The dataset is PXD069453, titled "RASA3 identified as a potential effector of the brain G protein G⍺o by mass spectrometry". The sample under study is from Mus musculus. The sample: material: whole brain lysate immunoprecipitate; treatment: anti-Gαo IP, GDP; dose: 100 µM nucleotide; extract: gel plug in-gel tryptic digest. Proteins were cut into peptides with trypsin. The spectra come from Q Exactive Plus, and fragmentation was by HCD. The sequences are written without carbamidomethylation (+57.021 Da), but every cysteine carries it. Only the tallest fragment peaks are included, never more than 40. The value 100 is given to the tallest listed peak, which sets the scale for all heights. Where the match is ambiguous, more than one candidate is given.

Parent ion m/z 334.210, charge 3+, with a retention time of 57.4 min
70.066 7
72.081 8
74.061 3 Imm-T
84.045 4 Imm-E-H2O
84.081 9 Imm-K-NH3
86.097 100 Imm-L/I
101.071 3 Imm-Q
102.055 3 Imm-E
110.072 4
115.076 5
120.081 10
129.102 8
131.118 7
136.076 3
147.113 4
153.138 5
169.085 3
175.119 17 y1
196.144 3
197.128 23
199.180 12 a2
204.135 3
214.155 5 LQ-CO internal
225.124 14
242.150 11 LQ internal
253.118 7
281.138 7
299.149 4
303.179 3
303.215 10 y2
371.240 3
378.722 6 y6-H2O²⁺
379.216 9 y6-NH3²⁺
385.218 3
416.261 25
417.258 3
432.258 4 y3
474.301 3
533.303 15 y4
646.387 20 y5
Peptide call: LLQLTEKR
Probability correct: 0.95
Molecular formula: C44H81N13O13 | Protein's organism: Mus musculus | Measured neutral mass: 999.608 Da